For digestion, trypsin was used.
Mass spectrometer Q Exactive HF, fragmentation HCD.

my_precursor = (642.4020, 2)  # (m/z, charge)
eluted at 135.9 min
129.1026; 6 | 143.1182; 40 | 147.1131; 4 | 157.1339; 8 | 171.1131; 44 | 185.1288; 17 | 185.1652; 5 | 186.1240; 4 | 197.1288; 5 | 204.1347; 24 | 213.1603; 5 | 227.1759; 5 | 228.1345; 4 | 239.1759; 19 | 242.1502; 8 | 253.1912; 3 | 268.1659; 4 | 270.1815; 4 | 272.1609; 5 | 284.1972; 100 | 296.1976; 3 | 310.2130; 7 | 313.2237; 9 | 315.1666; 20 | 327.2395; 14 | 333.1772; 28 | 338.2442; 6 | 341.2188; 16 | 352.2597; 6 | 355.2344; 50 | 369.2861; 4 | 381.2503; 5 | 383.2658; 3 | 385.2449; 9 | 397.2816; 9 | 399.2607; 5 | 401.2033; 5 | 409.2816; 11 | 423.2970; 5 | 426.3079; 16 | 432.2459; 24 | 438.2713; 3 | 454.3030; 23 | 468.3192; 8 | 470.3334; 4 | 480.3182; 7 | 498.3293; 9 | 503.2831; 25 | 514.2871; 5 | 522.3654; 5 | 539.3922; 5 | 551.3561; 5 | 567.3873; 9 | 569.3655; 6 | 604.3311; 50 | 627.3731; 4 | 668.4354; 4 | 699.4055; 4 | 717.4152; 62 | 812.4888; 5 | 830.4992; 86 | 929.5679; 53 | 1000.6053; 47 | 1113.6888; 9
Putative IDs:
1. GLLAVLLTAVEGK (confidence 99%)
Elemental formula: C59H106N14O17; Precursor error: +2.7 ppm; Share of listed intensity explained: 82%; Bond coverage: 11 of 12; Measured neutral mass: 1282.789 Da; Residues whose order the peaks leave open: G1-L2
What each peak is:
y1: 147.11
y2: 204.13
y3: 333.18
y4: 432.25
y5: 503.28
y6: 604.33
y7: 717.42
y8: 830.50
y9: 929.57
y10: 1000.61
y11: 1113.69
b2: 171.11
b3: 284.20
b4: 355.23
b5: 454.30
b6: 567.39
y1-H2O: 129.10
y2-H2O: 186.12
y3-H2O: 315.17
y7-H2O: 699.41
y8-H2O: 812.49
a2: 143.12
a4: 327.24
a5: 426.31
a6: 539.39
internal LA-CO: 157.13
internal LA: 185.13
internal VL-CO: 185.17
internal VL: 213.16
internal LL: 227.18
internal TAV: 272.16
internal LTAV: 385.24
internal LLAV: 397.28
internal LLTA: 399.26
internal TAVE: 401.20